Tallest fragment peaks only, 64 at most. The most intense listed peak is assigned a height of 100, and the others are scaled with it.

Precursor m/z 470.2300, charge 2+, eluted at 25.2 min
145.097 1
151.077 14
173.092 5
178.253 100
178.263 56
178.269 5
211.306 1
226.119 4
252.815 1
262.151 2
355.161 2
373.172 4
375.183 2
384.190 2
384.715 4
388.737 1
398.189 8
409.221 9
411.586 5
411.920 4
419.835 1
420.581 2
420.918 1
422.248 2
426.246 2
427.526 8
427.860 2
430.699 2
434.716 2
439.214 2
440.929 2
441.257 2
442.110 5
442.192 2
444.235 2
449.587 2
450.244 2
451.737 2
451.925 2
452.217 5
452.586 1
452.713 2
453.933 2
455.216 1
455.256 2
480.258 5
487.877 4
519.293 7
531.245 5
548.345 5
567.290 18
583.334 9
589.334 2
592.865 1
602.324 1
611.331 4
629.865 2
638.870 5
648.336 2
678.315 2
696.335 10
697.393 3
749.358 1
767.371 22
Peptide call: TAAESAFSR (prob. 99%)
Mods: none; Monoisotopic mass: 938.4458 Da; Precursor mass error: -0.3 ppm; Matched intensity: 24%; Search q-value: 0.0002; Protein match: Zinc finger protein 618 (ZNF618, Q5T7W0); Position in protein: 360-368; Organism: Homo sapiens; Measured neutral mass: 938.445 Da
Peak assignments: y2 at 262.15, y3 at 409.22, y4 at 480.26, y5 at 567.29, y6 at 696.34, y7 at 767.37, y7++ at 384.19, b2 at 173.09, b4 at 373.17, b6 at 531.25, b7 at 678.32, y7-H2O at 749.36, y7-H2O++ at 375.18, b3-H2O at 226.12, b4-H2O at 355.16, b5-H2O at 442.19, a2 at 145.10

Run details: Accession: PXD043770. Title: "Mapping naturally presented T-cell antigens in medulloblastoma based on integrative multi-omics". Material from Homo sapiens was analysed. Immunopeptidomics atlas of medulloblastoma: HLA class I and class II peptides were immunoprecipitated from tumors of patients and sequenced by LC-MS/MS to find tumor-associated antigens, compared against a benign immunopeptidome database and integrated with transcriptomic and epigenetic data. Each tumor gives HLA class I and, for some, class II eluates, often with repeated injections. Recorded for this sample: material: brain tumor tissue; clinical group: medulloblastoma; extract: HLA class I immunoprecipitation (W6/32). Protease treatment was omitted before the peptides were measured. Peptides were fragmented with CID and the spectra were recorded on Orbitrap Fusion Lumos.